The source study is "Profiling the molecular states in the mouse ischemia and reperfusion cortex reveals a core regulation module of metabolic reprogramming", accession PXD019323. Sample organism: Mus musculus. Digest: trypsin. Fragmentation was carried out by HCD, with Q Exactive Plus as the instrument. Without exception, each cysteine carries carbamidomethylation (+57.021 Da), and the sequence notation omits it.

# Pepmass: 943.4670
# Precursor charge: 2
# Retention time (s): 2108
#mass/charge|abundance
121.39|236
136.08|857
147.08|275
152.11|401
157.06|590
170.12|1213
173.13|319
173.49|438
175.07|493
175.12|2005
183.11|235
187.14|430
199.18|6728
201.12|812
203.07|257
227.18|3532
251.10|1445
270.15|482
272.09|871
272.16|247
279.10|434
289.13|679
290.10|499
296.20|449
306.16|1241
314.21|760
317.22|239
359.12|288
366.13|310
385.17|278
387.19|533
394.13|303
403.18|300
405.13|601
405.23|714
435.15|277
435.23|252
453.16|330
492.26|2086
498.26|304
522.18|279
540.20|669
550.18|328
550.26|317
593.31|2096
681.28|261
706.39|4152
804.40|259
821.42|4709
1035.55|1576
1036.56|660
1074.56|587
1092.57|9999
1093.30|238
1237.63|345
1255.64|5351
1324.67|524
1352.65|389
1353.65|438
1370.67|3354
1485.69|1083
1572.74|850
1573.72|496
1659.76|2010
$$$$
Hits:
- ILSSDDYGK(hib)DLTSVMR: probable, 90%
Elemental formula: C80H132N20O30S; Bond coverage: 14 of 15; Organism: Mus musculus; Measured neutral mass: 1884.919 Da
Assignments:
m/z 136.08: imm(Y)
m/z 147.08: internal SS-CO
m/z 157.06: internal SS-H2O
m/z 173.13: internal LS-CO
m/z 175.07: internal SS
m/z 175.12: y1
m/z 183.11: internal LS-H2O
m/z 199.18: a2
m/z 201.12: internal LS
m/z 203.07: internal SD
m/z 227.18: b2
m/z 251.10: internal DY-CO
m/z 272.09: internal SSD-H2O
m/z 272.16: internal GK(hib)
m/z 279.10: internal DY
m/z 289.13: y2-NH3
m/z 290.10: internal SSD
m/z 296.20: b3-H2O
m/z 306.16: y2
m/z 314.21: b3
m/z 387.19: internal GK(hib)D
m/z 394.13: internal DDY
m/z 403.18: internal LSSD
m/z 405.13: internal SSDD
m/z 405.23: y3
m/z 435.23: internal YGK(hib)
m/z 492.26: y4
m/z 498.26: b5-H2O
m/z 550.26: internal DYGK(hib)
m/z 593.31: y5
m/z 706.39: y6
m/z 821.42: y7
m/z 1035.55: y8
m/z 1074.56: y9-H2O
m/z 1092.57: y9
m/z 1237.63: y10-H2O
m/z 1255.64: y10
m/z 1352.65: y11-H2O
m/z 1353.65: y11-NH3
m/z 1370.67: y11
m/z 1485.69: y12
m/z 1572.74: y13
m/z 1659.76: y14